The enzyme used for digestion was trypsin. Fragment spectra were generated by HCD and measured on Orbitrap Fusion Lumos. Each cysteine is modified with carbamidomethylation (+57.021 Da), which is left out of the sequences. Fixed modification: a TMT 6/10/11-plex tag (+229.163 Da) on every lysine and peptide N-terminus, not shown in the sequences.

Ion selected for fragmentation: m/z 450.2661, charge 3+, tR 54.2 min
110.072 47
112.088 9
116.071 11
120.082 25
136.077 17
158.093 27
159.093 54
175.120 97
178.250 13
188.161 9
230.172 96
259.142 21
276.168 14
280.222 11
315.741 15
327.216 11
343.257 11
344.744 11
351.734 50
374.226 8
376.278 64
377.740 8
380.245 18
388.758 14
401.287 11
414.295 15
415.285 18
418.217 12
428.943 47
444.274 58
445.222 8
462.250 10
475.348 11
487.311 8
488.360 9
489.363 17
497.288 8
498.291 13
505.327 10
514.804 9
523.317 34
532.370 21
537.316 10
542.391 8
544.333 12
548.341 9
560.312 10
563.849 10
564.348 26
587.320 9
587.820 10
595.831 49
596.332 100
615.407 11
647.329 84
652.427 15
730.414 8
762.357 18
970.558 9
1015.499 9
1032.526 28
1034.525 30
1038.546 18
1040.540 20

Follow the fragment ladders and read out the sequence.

Taking the precursor at m/z 450.2661 with its charge of 3+, we get a neutral mass of 1347.776 Da.

y ladder from the C-terminus, baseline water + proton = 19.018:
y1 175.120: +156.102 = R
y2 276.168: +101.048 = T
y3 462.250: +186.082 = W
y5 647.329: +185.079 = possibly A + N, or G + Q (order not shown)
y6 762.357: +115.028 = D
End of the y ladder to MH+: 586.43 = K(+229.16) with the terminal +229.16

What the steps support is KD[185.079]WTR; they leave the rest open.

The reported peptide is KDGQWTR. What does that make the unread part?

The gap of 185.079 is GQ, calculated 185.080.
Its calculated mass is 1347.766 Da, and the precursor gives 1347.776.

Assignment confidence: firm, 99%
Labelled peaks:
175.120 → y1
276.168 → y2
462.250 → y3
647.329 → y5
762.357 → y6
351.734 → b2²⁺
380.245 → b3²⁺
444.274 → b4²⁺
537.316 → b5²⁺
158.093 → y1-NH3
259.142 → y2-NH3
445.222 → y3-NH3
112.088 → imm. R-NH3
159.093 → imm. W
230.172 → cleaved tag